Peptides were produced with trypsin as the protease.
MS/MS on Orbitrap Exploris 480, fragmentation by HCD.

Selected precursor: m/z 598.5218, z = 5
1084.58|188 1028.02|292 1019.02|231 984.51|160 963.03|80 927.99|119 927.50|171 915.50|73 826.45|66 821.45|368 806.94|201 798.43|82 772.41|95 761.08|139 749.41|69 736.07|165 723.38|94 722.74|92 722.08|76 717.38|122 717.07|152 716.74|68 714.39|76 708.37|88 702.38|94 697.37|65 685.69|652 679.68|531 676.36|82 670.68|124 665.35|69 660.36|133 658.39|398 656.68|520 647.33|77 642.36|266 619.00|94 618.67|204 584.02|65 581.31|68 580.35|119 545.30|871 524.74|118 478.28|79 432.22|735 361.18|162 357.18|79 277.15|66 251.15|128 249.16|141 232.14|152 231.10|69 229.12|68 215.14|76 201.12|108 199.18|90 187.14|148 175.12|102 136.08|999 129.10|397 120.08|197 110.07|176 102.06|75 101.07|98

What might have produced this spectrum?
{"HLNIKPQVDRYTFPSGNSLYLLAEGR": 0.99}

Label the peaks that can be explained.
immonium Q = 101.07; immonium E = 102.06; immonium H = 110.07; immonium F = 120.08; immonium Y = 136.08; y1 = 175.12; internal SL = 201.12; y2 = 232.14; internal LY-CO = 249.16; b2 = 251.15; internal LY = 277.15; y3 = 361.18; y4 = 432.22; b4 = 478.28; y5 = 545.30; b17 3+ = 656.68; y6 = 658.39; b18 3+ = 685.69; b19 3+ = 723.38; b13-NH3 2+ = 798.43; b13 2+ = 806.94; y7 = 821.45; b17 2+ = 984.51; b18-H2O 2+ = 1019.02; b18 2+ = 1028.02